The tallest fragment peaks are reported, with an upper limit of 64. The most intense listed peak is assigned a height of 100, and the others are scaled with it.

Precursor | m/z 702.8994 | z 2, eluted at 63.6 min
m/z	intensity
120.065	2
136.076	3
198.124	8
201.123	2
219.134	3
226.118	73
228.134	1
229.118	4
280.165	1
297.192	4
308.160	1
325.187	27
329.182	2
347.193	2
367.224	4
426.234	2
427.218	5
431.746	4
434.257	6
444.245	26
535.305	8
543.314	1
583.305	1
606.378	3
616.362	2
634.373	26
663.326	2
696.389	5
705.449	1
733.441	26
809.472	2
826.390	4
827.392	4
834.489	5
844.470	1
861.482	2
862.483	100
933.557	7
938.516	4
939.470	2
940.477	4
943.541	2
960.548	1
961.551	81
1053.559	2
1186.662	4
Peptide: (tmtpro)-ETVVEVPQVT 99%
Modified residues: a TMTpro tag on the N-terminus; Chemical formula: C56[13C]7H106N12[15N]2O21; Theoretical neutral mass: 1403.7833 Da; Source protein: Transitional endoplasmic reticulum ATPase (Vcp, Q01853); Protein positions: 466-475; Protein's organism: Mus musculus; Observed mass: 1403.784 Da; Cleavage: one end was not made by the enzyme; Residues whose order the peaks leave open: none
Fragment assignments: 862.483 -> b5 | 961.551 -> b6 | 226.118 -> int. PQ | 325.187 -> int. VPQ | 733.441 -> b4 | 634.373 -> b3 | 444.245 -> y4 | 198.124 -> int. PQ-CO | 535.305 -> b2 | 933.557 -> a6 | 434.257 -> b1 | 834.489 -> a5 | 427.218 -> y4-NH3 | 229.118 -> int. VE | 1186.662 -> b8 | 606.378 -> a3 | 219.134 -> y2 | 616.362 -> b3-H2O | 120.065 -> y1 | 329.182 -> y3-H2O | 943.541 -> b6-H2O | 201.123 -> y2-H2O | 426.234 -> y4-H2O | 347.193 -> y3 | 705.449 -> a4 | 228.134 -> int. QV | 543.314 -> y5 | 844.470 -> b5-H2O

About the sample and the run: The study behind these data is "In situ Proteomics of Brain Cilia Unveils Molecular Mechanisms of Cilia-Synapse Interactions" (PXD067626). Organism(s): Mus musculus. Sample details: extract: streptavidin-enriched biotinylated proteins; fraction: fraction 2. enzyme=trypsin. Ion dissociation was performed by HCD.